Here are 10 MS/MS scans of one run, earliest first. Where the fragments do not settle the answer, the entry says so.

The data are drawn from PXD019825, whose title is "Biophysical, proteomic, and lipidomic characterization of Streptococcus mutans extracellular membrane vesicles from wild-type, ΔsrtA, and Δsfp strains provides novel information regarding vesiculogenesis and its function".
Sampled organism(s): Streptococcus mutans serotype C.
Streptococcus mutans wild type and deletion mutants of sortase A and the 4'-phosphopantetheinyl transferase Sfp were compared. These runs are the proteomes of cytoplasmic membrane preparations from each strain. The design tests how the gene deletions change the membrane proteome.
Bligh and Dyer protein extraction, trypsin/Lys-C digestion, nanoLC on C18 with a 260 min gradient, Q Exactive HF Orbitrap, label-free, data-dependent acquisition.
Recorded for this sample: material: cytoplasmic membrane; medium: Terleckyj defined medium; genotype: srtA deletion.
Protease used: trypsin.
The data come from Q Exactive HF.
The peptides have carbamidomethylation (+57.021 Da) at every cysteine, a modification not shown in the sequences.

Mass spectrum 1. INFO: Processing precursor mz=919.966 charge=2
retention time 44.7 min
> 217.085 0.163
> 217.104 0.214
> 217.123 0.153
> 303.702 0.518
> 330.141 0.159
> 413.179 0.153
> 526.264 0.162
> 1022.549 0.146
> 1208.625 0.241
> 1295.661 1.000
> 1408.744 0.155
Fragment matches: {"1208.625": "y(10)", "1295.661": "y(11) +S", "1408.744": "y(12) +I", "330.141": "b(4)", "413.179": "b(5)-H2O", "526.264": "b(6)-H2O"}
First choice: GSNATISGESLNLEYRK, good
Chemical formula: C77H127N23O29
Order not fixed by the main ion series: G1-A4, G8-K17

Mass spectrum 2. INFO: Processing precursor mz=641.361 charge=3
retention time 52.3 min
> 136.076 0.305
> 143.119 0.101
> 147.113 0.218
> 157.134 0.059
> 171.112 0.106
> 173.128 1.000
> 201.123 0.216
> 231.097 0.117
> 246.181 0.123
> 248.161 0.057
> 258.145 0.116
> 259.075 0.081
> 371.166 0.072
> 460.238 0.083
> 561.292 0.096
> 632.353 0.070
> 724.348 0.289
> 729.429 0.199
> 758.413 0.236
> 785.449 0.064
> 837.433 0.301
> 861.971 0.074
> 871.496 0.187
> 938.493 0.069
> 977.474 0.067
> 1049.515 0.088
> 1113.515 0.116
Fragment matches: {"147.113": "y(1) +K", "758.413": "y(7)", "871.496": "y(8) +I", "201.123": "b(2) +SL", "938.493": "b(8)", "258.145": "y(2)-NH3", "173.128": "a(2)", "231.097": "int TE", "371.166": "int NGQA"}
First choice: SLTEIKEHLINGQALQK, good
Chemical formula: C84H144N24O27
Order not fixed by the main ion series: S1-L2, T3-H8, N11-Q16

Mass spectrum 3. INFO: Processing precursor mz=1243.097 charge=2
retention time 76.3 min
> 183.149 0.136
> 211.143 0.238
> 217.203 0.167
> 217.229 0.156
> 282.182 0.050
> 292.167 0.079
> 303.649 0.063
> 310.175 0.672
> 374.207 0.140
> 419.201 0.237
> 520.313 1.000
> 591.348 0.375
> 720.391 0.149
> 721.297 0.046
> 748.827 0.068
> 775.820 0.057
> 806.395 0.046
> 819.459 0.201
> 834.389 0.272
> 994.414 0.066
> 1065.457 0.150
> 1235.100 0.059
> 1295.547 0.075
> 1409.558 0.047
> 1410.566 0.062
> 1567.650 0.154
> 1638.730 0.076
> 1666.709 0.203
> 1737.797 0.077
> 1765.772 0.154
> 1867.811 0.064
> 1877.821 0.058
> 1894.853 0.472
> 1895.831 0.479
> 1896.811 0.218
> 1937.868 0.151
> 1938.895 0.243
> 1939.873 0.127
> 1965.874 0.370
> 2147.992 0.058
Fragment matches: {"310.175": "y(2) +YK", "520.313": "y(4) +PI", "591.348": "y(5) +A", "720.391": "y(6) +E", "819.459": "y(7) +V", "419.201": "b(3) +RFD", "721.297": "b(6) +NGM", "834.389": "b(7) +I", "994.414": "b(8) +C", "1065.457": "b(9) +A", "1295.547": "b(11) +TE", "1567.650": "b(14) +NSA", "1666.709": "b(15) +V", "1765.772": "b(16) +V", "1894.853": "b(17) +E", "1965.874": "b(18) +A", "292.167": "y(2)-H2O", "775.820": "b(14)-NH3²⁺", "1877.821": "b(17)-NH3", "806.395": "a(7)", "1638.730": "a(15)", "1737.797": "a(16)", "1937.868": "a(18)", "183.149": "int PI-CO", "211.143": "int PI", "282.182": "int API", "374.207": "int PIY"}
First choice: RFDNGMICATENSAVVEAPIYK, firm
Chemical formula: C107H169N29O35S2
Order not fixed by the main ion series: R1-D3, N4-M6, T10-E11, N12-A14, P19-I20, Y21-K22

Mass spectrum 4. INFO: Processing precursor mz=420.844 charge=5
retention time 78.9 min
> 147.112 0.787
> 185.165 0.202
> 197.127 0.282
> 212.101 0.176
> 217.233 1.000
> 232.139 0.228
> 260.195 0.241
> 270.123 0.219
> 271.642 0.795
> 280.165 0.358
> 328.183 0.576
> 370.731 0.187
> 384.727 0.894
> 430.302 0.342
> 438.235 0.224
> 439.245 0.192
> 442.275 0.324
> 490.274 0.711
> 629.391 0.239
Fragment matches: {"328.183": "y(7)-NH3²⁺"}
First choice: VEELALLAPLHNKANAAGIR, tentative

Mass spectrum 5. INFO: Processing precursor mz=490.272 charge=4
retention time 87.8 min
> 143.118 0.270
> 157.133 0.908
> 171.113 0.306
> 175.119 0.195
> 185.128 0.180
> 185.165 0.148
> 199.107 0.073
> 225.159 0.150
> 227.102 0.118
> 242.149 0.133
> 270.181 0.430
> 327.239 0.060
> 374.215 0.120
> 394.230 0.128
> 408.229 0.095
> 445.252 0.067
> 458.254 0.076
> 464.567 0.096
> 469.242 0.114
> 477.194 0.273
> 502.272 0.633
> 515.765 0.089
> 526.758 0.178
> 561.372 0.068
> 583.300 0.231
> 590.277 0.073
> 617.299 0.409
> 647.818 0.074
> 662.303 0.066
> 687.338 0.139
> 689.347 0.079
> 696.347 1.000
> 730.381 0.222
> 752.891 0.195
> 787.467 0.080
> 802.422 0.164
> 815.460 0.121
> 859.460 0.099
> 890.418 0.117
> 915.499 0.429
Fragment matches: {"171.113": "b(2) +IG", "242.149": "b(3) +A", "617.299": "b(6) +VEM(ox)", "730.381": "b(7) +L", "143.118": "a(2)"}
First choice: IGAVEM(ox)LAPTLLTADLWK, tentative

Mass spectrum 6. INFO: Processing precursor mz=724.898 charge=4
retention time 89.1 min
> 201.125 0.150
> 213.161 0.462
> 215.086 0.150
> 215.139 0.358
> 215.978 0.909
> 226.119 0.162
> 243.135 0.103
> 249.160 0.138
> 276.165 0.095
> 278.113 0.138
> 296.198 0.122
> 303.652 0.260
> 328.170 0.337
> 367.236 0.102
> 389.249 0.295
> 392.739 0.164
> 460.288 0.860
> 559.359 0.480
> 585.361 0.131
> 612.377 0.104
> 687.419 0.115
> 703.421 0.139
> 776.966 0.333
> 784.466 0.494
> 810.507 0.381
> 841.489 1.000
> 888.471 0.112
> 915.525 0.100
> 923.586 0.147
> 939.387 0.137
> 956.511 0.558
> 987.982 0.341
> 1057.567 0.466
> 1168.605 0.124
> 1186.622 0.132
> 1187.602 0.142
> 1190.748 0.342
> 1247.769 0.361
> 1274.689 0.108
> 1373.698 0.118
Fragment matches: {"276.165": "y(2) +TR", "389.249": "y(3) +L", "460.288": "y(4) +A", "559.359": "y(5) +V", "687.419": "y(6) +Q", "784.466": "y(7) +P", "392.739": "y(7)²⁺", "841.489": "y(8) +G", "956.511": "y(9) +D", "1057.567": "y(10) +T", "1186.622": "y(11) +E", "213.161": "b(2) +VL", "1168.605": "y(11)-H2O", "296.198": "b(3)-H2O", "367.236": "b(4)-H2O", "215.139": "int LT", "226.119": "int PQ"}
First choice: VLTAQNIM(ox)IKPLTTAVETDGPQVALTR, good
Chemical formula: C126H218N34O41S
Order not fixed by the main ion series: V1-L2, T3-V16, T26-R27
Looks chimeric with: MTIYNFSAGPAVLPKPVLEK, 3+, precursor 725.73. Ions: y(5) 585.361, y(7) 810.507, y(11) 1190.748, y(12) 1247.769

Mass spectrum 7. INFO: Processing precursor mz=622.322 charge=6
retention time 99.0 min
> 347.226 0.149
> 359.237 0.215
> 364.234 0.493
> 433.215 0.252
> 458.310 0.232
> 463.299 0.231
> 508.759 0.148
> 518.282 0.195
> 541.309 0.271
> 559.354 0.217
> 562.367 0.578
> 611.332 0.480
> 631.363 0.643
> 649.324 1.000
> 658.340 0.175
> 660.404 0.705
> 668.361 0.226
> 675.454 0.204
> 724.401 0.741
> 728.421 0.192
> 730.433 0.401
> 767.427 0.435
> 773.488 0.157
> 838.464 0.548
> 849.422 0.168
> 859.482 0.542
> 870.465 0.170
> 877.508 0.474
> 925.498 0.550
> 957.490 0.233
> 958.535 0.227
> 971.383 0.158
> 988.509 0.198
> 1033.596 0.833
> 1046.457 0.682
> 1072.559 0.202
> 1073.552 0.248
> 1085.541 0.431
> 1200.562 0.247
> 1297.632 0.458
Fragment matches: {"347.226": "y(3) +ISK", "541.309": "y(5) +GH", "870.465": "y(8) +DTL", "957.490": "y(9) +S", "1085.541": "y(11) +GA", "1200.562": "y(12) +D", "1297.632": "y(13) +P", "649.324": "y(13)²⁺", "433.215": "y(13)³⁺", "364.234": "b(3) +IHL", "463.299": "b(4) +V", "562.367": "b(5) +V", "675.454": "b(6) +L", "877.508": "b(8) +DS", "1033.596": "b(10) +VG", "859.482": "b(8)-H2O"}
First choice: IHLVVLDSVGIGAAPDANNFSNAGVPDGASDTLGHISK, good
Chemical formula: C162H258N46O55
Order not fixed by the main ion series: I1-L3, D7-S8, V9-G10, I11-V25, G28-A29, D31-L33, G34-H35, I36-K38

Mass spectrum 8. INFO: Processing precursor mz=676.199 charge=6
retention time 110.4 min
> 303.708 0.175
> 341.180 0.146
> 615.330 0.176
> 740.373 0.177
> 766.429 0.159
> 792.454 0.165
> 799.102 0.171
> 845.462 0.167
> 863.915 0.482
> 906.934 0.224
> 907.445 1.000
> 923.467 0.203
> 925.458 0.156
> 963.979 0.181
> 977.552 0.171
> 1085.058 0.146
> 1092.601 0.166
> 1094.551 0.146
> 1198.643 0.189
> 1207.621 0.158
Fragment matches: {"792.454": "y(6)", "1092.601": "y(9) +DGK", "1207.621": "y(10) +D", "766.429": "y(13)²⁺ +PVK", "845.462": "y(15)²⁺ +GT", "1085.058": "y(19)²⁺", "799.102": "y(21)³⁺ +LI", "615.330": "b(6)"}
First choice: TLTGELVASSLAQGDTILIENHVGTPVKDDGKDYLIIR, tentative

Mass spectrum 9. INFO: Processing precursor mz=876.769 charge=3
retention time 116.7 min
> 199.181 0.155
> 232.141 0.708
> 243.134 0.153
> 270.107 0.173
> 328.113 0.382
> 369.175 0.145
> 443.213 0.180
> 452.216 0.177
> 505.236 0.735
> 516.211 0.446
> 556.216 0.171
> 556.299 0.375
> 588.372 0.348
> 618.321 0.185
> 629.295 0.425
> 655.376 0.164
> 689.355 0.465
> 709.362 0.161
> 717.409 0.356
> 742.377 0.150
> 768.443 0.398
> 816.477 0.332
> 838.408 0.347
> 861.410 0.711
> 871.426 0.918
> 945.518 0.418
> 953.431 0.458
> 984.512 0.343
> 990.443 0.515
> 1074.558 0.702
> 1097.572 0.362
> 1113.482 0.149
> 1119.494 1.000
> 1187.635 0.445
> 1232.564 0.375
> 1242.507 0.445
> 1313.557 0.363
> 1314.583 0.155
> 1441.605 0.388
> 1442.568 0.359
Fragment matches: {"232.141": "y(2) +GR", "505.236": "y(5) +SAD", "618.321": "y(6) +I", "689.355": "y(7) +A", "861.410": "y(9) +GD", "990.443": "y(10) +E", "1119.494": "y(11) +E", "1232.564": "y(12) +I", "556.299": "b(5)", "768.443": "b(7) +LV", "199.181": "a(2)", "270.107": "int PGD", "369.175": "int VPGD", "443.213": "int LAEE", "516.211": "int PGDVM(ox)", "629.295": "int PGDVM(ox)L"}
First choice: ILAEELVPGDVM(ox)LIEEGDAISADGR, good
Chemical formula: C112H186N28O42S
Order not fixed by the main ion series: I1-E5, L6-V7, P8-L13, G17-D18, S21-D23, G24-R25
Looks chimeric with: YRFELEDCEAQLEEVETNLLK, 3+, precursor 876.76. Ions: y(5) 588.372, b(5) 709.362, y(6) 717.409, y(7) 816.477, b(6) 838.408, b(7) 953.431, b(9) 1242.507, b(11) 1441.605

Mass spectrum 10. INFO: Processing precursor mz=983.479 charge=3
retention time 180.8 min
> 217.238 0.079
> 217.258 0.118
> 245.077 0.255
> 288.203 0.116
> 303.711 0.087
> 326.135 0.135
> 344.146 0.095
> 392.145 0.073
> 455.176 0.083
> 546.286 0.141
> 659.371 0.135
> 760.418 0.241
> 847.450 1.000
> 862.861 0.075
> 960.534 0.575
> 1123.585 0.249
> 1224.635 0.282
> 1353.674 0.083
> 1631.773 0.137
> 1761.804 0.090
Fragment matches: {"288.203": "y(2) +LR", "546.286": "y(4) +EE", "659.371": "y(5) +I", "760.418": "y(6) +T", "847.450": "y(7) +S", "960.534": "y(8) +I", "1123.585": "y(9) +Y", "1224.635": "y(10) +T", "1353.674": "y(11) +E", "1631.773": "y(13) +DY", "344.146": "b(3) +EVD", "326.135": "b(3)-H2O", "455.176": "b(4)-H2O", "245.077": "int DE", "392.145": "int DEF"}
First choice: EVDEFLDDIIKDYETYISTIEELR, good
Chemical formula: C132H202N28O48
Order not fixed by the main ion series: E1-D3, E4-K11, D12-Y13, L23-R24